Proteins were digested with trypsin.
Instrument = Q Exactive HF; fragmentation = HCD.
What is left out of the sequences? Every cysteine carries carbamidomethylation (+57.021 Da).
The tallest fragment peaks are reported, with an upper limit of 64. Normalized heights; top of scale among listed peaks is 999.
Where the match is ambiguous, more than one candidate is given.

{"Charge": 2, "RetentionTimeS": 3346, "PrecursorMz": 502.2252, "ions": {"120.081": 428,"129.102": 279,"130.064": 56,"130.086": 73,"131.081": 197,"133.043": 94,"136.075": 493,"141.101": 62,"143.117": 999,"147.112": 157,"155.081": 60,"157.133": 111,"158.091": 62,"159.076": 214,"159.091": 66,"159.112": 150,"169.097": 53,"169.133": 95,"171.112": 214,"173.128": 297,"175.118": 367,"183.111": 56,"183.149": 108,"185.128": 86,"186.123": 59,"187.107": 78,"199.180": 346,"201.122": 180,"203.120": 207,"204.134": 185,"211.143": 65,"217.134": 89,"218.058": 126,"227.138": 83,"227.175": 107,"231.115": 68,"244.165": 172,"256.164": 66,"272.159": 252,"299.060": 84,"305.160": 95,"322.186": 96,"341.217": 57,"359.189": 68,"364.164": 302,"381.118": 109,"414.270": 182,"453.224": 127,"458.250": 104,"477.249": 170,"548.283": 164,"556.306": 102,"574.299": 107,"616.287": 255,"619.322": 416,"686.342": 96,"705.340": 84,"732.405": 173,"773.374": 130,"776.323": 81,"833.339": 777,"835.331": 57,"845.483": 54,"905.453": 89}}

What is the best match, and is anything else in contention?
1) GIGCYMFR (confidence 0.99)

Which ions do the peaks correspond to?
120.081 = imm(F); 133.043 = imm(C(cam)); 136.075 = imm(Y); 143.117 = a2; 158.091 = y1-NH3; 171.112 = b2; 175.118 = y1; 305.160 = y2-NH3; 322.186 = y2; 381.118 = GCY internal; 453.224 = y3; 616.287 = y4; 776.323 = y5; 833.339 = y6
Likely interfering peptide: VSLMCPLGK/2 at m/z 502.76, with 147.112 = y1; 187.107 = b2; 204.134 = y2; 414.270 = y4; 574.299 = y5; 705.340 = y6; 905.453 = y8